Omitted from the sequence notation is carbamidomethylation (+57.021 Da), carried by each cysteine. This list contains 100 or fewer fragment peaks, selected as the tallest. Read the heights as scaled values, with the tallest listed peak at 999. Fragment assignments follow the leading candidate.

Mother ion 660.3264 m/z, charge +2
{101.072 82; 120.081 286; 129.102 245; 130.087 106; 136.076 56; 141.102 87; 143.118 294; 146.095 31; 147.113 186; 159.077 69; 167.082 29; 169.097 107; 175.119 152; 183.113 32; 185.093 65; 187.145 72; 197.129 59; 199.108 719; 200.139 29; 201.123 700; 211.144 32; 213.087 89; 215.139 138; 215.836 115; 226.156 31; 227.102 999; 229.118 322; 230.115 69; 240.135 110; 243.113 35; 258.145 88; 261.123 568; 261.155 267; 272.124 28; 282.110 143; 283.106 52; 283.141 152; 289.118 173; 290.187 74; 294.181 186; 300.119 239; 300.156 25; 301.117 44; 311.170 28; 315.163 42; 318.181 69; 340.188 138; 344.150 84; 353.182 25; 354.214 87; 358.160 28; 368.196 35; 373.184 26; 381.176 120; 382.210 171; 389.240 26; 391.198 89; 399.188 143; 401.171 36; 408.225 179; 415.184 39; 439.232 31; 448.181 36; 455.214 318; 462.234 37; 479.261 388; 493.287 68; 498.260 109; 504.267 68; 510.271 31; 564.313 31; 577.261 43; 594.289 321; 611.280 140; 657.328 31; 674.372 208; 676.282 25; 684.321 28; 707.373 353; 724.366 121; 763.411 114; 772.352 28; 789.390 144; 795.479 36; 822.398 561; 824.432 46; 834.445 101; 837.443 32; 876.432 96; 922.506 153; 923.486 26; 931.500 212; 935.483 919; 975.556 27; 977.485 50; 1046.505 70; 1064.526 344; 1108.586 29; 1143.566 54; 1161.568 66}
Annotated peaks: y1 +K = 147.113, y2 +F = 294.181, y3 +N = 408.225, y4 +A = 479.261, y5 +D = 594.289, y6 +I = 707.373, y7 +D = 822.398, y8 +L = 935.483, y9 +E = 1064.526, y10 +P = 1161.568, b2 +SA = 159.077, b5 +PEL = 498.260, y1-H2O = 129.102, y1-NH3 = 130.087, y3-NH3 = 391.198, y4-NH3 = 462.234, y5-NH3 = 577.261, y9-H2O = 1046.505, y10-H2O = 1143.566, internal IDA = 300.156, internal DAN = 301.117, internal PEL = 340.188, internal ELD = 358.160, internal DIDA = 415.184, internal DANF = 448.181, internal PELD = 455.214, Imm-F = 120.081
Match: SAPELDIDANFK (near certain, 99%)
PTMs: none
Formula: C58H90N14O21
Mass error: -1.7 ppm
Share of listed intensity explained: 37%
Backbone bonds with an ion: 10 of 11
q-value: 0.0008
Protein: Titin (Ttn, A2ASS6)
Specificity: one end was not made by the enzyme
Order taken from the database: S1-A2

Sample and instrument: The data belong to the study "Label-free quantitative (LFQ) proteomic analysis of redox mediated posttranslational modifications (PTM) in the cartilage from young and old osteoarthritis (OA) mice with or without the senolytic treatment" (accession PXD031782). Organism of origin: Mus musculus. Proteins were subjected to digestion with trypsin. The experiment used Q Exactive HF as its mass spectrometer.